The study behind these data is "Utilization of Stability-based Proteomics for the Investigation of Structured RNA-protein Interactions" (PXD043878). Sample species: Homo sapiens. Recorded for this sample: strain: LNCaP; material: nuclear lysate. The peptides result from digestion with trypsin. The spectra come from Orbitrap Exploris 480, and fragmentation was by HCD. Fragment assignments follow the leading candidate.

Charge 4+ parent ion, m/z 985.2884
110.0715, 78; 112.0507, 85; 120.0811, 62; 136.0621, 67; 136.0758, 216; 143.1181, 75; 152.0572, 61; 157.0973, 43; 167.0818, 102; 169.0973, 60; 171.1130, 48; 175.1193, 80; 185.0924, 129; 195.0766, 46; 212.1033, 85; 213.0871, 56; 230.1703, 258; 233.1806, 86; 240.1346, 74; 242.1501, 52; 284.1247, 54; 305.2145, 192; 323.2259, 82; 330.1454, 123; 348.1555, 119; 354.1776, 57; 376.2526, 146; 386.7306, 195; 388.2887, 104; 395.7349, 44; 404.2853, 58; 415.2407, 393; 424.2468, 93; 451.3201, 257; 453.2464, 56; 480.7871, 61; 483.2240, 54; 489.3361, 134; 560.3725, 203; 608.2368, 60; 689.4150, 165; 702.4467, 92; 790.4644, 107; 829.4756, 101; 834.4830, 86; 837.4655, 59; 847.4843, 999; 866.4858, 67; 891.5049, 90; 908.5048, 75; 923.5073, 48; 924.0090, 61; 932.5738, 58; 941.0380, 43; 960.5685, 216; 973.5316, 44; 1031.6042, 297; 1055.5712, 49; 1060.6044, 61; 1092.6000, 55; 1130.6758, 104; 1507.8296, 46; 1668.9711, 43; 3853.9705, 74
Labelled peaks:
120.0811 F immonium
136.0758 Y immonium
143.1181 internal GI-CO
157.0973 internal PS-CO
167.0818 internal PS-H2O
169.0973 internal PA
171.1130 internal GI
185.0924 internal PS
212.1033 internal NP
240.1346 internal PAA
242.1501 internal GIA
305.2145 tag ion
330.1454 internal PSY-H2O
348.1555 internal PSY
354.1776 internal NPAA
376.2526 b_1
451.3201 y_1
453.2464 internal PAAVN
489.3361 b_2
560.3725 b_3
689.4150 b_4
790.4644 b_5
829.4756 b_6-H2O
834.4830 y_9-CH4SO++
837.4655 y_4
847.4843 b_6
866.4858 y_9++
891.5049 y_10-CH4SO++
908.5048 y_5
923.5073 y_10++
924.0090 y_10++ 13C
932.5738 a_7
960.5685 b_7
1031.6042 b_8
1055.5712 y_6
1060.6044 y_14-CH4SO++
1092.6000 y_14++
1130.6758 b_9
Best match: (tmtpro)-ALAETGIAVPSYYNPAAVNPM(ox)K(tmtpro)FAEQEK(tmtpro)
Confidence: almost certain
Could also be: none close
PTMs: a TMTpro tag on the N-terminus, oxidation on M21, a TMTpro tag on K22 and a TMTpro tag on K28 | Molecular formula: C160[13C]21H284N36[15N]6O52S | Calculated mass: 3937.1117 Da | Backbone bonds with an ion: 16 of 27 | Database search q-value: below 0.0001 | Source protein: Arginine/serine-rich coiled-coil protein 2 (RSRC2, Q7L4I2) | Species: Homo sapiens | Observed mass: 3937.124 Da | Order not fixed by the main ion series: P10-N14, P15-V18, P20-K22, E25-E27